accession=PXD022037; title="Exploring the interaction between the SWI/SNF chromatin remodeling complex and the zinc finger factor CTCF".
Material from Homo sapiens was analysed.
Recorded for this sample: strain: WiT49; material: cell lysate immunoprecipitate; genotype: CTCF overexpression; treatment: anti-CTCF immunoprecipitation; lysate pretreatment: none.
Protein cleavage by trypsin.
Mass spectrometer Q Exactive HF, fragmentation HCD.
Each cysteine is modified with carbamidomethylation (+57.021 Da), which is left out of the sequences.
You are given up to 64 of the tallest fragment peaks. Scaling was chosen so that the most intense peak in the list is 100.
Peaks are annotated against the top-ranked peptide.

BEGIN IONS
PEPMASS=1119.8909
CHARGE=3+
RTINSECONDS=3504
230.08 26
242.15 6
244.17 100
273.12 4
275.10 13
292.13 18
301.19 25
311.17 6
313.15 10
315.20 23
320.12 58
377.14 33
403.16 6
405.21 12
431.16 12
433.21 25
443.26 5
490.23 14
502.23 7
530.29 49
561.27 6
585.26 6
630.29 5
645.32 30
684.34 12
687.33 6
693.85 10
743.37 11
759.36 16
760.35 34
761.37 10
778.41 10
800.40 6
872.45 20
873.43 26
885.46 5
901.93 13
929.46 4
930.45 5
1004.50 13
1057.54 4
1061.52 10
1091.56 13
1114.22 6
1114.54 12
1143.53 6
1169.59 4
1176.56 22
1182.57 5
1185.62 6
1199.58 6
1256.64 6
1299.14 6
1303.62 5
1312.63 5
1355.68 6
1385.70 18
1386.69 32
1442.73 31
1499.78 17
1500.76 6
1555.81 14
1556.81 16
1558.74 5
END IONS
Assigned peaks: nothing assigned
Peptide: no confident match
Observed mass: 3356.651 Da